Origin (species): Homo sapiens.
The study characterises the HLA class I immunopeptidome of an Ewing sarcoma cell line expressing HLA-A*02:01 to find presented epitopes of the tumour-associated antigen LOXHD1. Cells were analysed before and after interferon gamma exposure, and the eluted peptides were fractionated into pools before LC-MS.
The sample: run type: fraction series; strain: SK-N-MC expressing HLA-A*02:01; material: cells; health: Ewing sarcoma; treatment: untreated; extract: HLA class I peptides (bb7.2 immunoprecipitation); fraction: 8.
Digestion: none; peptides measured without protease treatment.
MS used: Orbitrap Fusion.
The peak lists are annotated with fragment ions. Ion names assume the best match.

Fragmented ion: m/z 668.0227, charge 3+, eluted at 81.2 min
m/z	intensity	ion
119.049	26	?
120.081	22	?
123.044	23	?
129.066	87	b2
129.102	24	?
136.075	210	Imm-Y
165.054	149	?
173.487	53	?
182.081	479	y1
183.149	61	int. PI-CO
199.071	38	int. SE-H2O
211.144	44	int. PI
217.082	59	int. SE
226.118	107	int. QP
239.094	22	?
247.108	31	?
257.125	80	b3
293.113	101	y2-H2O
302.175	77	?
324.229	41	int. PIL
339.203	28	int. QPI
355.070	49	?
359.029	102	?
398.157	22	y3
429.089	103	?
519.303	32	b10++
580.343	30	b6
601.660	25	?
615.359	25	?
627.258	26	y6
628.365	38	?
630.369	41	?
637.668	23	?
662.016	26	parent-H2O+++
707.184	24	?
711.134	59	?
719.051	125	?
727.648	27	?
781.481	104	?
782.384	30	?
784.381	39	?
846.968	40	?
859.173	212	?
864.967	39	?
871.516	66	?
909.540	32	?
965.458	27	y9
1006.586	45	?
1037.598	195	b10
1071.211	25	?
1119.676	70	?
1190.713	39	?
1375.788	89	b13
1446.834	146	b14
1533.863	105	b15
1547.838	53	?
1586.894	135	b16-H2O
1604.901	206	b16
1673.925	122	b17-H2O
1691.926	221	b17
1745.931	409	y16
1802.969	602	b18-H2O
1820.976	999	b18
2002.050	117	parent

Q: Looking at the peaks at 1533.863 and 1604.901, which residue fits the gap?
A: Difference 71.038, in line with alanine (A) (residue mass 71.037).

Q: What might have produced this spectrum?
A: GAQPILSKLEPQIASASEY, very high

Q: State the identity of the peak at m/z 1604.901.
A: m/z 1604.901 is assigned as b16, that is, the first 16 residues (GAQPILSKLEPQIASA), charge 1+.

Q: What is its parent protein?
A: Perilipin-3 (PLIN3, O60664), residues 77 to 95.